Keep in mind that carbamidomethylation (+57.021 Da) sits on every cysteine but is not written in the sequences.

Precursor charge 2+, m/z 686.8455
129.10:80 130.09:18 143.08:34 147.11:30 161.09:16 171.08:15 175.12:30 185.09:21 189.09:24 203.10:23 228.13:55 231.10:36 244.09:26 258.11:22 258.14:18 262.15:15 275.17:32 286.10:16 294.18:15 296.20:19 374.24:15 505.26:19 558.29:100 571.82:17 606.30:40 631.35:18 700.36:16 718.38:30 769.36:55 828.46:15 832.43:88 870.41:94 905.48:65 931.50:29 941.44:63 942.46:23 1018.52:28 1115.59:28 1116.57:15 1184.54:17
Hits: {"AADPSVNSNGVVSR": 0.99}
Mods: none | Calculated monoisotopic mass: 1371.6743 Da | Mass error: +1.6 ppm | Intensity explained: 32% | Backbone bonds with an ion: 9 of 13 | Order not shown by the fragments: N9-V12
Assignments: 143.08 -> b2, 175.12 -> y1, 258.11 -> b3, 262.15 -> y2, 558.29 -> y11^2, 631.35 -> y6, 718.38 -> y7, 832.43 -> y8, 931.50 -> y9, 1018.52 -> y10, 1115.59 -> y11
Probably mixed in: STDQATYTCVAR, 2+, precursor 686.81. Ions: 189.09 -> b2, 505.26 -> y4, 606.30 -> y5, 769.36 -> y6, 870.41 -> y7, 1184.54 -> y10

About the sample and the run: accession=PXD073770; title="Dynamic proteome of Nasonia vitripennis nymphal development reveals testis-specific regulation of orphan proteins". Source species: Nasonia vitripennis. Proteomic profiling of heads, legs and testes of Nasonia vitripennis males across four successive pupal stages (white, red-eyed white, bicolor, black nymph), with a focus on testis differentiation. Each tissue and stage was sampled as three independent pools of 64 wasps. Digestion protease: trypsin. Which instrument? Q Exactive HF.